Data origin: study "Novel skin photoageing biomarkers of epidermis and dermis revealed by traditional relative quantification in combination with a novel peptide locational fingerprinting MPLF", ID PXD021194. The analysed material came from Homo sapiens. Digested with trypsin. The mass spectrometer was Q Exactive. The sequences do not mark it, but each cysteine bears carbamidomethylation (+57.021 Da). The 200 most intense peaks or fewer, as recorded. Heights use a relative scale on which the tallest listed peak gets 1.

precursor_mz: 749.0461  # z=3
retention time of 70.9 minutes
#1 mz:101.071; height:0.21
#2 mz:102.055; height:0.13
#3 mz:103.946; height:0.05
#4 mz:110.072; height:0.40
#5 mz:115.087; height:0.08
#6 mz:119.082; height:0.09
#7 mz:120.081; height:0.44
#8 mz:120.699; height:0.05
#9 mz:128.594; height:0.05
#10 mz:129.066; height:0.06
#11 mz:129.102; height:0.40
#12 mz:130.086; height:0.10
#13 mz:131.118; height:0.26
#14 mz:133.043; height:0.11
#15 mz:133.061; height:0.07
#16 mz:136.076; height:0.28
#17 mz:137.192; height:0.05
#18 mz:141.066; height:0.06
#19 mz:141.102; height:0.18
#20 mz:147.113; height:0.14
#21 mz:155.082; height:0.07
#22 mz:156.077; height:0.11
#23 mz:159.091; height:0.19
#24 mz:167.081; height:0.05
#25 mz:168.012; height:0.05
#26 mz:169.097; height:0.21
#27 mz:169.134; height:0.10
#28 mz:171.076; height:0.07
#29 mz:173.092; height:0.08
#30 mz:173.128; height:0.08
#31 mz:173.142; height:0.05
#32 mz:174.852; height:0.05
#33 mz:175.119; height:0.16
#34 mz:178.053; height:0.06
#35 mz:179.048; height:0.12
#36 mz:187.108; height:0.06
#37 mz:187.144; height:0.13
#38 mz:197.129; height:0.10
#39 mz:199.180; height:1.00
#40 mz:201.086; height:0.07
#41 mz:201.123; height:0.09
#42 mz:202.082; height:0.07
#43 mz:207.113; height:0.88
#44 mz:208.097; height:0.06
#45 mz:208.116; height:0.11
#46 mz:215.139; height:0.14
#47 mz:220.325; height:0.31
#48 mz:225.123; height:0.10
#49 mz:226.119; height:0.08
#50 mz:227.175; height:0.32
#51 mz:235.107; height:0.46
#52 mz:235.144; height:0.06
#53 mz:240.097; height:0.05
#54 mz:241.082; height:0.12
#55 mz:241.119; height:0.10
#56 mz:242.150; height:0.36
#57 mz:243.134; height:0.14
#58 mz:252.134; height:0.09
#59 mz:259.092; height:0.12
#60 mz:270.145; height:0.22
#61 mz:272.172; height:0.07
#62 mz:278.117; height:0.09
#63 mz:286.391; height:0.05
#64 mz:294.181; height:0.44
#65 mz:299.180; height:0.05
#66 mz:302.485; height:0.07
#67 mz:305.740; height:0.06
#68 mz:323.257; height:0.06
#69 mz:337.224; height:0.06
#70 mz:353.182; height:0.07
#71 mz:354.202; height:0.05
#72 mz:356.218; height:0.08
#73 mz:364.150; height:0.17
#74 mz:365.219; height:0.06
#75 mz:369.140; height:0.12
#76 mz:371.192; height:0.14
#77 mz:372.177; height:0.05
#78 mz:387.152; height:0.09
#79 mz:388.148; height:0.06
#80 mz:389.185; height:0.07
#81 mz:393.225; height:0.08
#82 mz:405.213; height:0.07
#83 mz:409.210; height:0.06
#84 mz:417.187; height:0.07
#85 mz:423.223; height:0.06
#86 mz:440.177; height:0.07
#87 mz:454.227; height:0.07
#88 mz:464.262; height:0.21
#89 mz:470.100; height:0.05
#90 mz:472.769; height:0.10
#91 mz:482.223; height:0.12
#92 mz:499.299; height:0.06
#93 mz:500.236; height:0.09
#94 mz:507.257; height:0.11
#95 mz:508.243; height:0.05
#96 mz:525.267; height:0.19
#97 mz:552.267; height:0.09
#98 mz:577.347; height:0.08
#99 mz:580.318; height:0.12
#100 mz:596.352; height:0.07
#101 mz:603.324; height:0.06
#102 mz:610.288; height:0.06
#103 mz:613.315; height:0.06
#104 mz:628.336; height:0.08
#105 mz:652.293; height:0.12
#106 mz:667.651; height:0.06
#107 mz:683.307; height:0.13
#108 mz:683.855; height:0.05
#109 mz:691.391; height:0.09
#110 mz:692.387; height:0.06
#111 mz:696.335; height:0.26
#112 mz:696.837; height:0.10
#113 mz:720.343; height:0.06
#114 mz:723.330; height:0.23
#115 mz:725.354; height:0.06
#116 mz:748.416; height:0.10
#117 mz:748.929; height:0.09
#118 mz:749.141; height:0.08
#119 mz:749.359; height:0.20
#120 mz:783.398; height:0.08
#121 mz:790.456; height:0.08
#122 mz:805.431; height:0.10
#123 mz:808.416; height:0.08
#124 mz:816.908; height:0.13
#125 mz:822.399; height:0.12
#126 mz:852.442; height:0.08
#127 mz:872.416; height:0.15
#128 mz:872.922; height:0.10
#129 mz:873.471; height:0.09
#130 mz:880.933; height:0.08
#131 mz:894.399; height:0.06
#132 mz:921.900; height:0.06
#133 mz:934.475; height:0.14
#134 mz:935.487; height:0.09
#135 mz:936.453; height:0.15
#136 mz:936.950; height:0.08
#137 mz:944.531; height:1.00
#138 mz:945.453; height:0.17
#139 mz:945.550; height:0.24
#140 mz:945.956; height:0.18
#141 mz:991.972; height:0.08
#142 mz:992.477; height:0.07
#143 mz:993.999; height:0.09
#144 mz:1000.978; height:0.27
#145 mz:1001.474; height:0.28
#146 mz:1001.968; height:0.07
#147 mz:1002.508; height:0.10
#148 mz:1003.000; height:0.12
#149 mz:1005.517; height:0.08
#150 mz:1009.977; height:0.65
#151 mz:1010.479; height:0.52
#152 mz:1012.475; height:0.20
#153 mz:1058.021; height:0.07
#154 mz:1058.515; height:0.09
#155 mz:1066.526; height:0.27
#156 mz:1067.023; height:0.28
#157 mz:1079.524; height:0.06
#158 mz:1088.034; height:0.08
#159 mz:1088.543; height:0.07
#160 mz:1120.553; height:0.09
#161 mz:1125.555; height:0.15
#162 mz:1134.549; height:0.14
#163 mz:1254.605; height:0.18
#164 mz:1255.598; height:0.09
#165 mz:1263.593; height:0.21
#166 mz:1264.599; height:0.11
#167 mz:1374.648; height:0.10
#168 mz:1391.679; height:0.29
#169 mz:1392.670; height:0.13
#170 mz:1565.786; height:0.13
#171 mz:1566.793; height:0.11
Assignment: LLEEQLQHEISNKMEEFK (99%)
Molecular formula: C98H157N25O33S; Explained intensity: 38%; From protein: Kinectin (KTN1, Q86UP2); Location: 684-701; Measured neutral mass: 2244.116 Da; Stretches of unproven order: L6-Q7, S11-K13
What each peak is:
101.071,immonium Q
102.055,immonium E
110.072,immonium H
120.081,immonium F
129.102,y1-H2O
130.086,y1-NH3
147.113,y1
199.180,a2
227.175,b2
294.181,y2
353.182,EQL-H2O internal
356.218,b3
369.140,EEQ-H2O internal
371.192,EQL internal
372.177,LEE internal
387.152,EEQ internal
389.185,KME internal
405.213,y3-H2O
423.223,y3
500.236,LEEQ internal
552.267,y4
613.315,b5
683.307,y5
696.335,y11^2
696.837,y11^2 iso1
816.908,y13^2
872.416,y14-NH3^2
872.922,y14-NH3^2 iso1
880.933,y14^2
936.453,y15-H2O^2
936.950,y15-H2O^2 iso1
945.453,y15^2
945.956,y15^2 iso1
1000.978,y16-H2O^2
1001.474,y16-H2O^2 iso1
1001.968,y16-H2O^2 iso2
1009.977,y16^2
1010.479,y16^2 iso1
1012.475,y8
1066.526,y17^2
1067.023,y17^2 iso1
1120.553,b9
1125.555,y9
1254.605,y10
1255.598,y10 iso1
1374.648,y11-NH3